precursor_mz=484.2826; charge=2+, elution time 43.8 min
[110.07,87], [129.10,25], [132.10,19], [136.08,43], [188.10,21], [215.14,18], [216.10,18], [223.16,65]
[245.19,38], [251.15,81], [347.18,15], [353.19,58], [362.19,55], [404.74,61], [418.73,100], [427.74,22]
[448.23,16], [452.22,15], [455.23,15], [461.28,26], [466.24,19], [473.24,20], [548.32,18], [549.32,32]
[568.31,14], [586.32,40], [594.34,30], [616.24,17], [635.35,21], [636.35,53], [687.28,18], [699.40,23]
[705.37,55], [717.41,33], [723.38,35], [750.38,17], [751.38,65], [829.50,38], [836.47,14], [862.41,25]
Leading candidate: HLNTKELL, probability 99%
Calculated mass: 966.5498 Da
Error: +0.8 ppm
Matched intensity: 58%
Bond coverage: 5 of 7
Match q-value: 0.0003
Protein: Nucleoprotein TPR (TPR, P12270)
Protein's organism: Homo sapiens
Neutral mass: 966.551 Da
Marked peaks:
[110.07,87] = imm H, [129.10,25] = unknown, [132.10,19] = y1, [136.08,43] = unknown, [188.10,21] = internal NT-28, [215.14,18] = unknown, [216.10,18] = internal NT, [223.16,65] = a2
[245.19,38] = y2, [251.15,81] = b2, [347.18,15] = b3-18, [353.19,58] = b6-18^2, [362.19,55] = b6^2, [404.74,61] = unknown, [418.73,100] = b7^2, [427.74,22] = unknown
[448.23,16] = b4-18, [452.22,15] = unknown, [455.23,15] = unknown, [461.28,26] = unknown, [466.24,19] = b4, [473.24,20] = internal NTKE, [548.32,18] = unknown, [549.32,32] = unknown
[568.31,14] = unknown, [586.32,40] = unknown, [594.34,30] = b5, [616.24,17] = unknown, [635.35,21] = unknown, [636.35,53] = unknown, [687.28,18] = unknown, [699.40,23] = y6-18
[705.37,55] = b6-18, [717.41,33] = y6, [723.38,35] = b6, [750.38,17] = unknown, [751.38,65] = unknown, [829.50,38] = unknown, [836.47,14] = b7, [862.41,25] = unknown

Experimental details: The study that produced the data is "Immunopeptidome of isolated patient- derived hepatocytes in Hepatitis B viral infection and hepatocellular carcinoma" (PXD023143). The biological source of the sample is Homo sapiens. Experimental condition: extract: HLA-I bound peptides (immunoprecipitation). The analysis was done without digesting the sample with a protease. Instrument: Orbitrap Fusion Lumos (fragmentation by HCD).